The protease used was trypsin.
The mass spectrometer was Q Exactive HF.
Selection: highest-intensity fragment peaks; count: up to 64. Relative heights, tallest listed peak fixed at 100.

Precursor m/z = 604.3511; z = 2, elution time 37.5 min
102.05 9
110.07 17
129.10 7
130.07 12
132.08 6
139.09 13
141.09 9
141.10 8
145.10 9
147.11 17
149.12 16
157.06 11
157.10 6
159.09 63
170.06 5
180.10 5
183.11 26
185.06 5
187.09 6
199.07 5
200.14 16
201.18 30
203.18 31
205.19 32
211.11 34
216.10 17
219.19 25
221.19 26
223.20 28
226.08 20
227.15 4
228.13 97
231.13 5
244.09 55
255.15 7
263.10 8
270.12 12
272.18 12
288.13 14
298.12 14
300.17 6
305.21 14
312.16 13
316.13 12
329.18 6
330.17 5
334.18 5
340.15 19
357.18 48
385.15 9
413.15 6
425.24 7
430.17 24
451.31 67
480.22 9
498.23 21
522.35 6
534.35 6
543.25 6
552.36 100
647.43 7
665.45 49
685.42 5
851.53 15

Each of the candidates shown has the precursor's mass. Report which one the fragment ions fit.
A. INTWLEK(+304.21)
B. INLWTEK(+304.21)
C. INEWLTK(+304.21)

C
Matches (b and y ions) = 3 for A, 2 for B and 7 for C.

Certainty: 95%
Peak assignments: 102.05 Imm-E, 159.09 Imm-W, 200.14 a2, 211.11 b2-NH3, 216.10 NE-CO internal, 226.08 NE-H2O internal, 228.13 b2, 244.09 NE internal, 272.18 WL-CO internal, 288.13 EW-CO internal, 298.12 EW-H2O internal, 300.17 WL internal, 316.13 EW internal, 329.18 a3, 340.15 b3-NH3, 357.18 b3, 430.17 NEW internal, 451.31 y1, 534.35 y2-H2O, 543.25 b4, 552.36 y2, 647.43 y3-H2O, 665.45 y3, 851.53 y4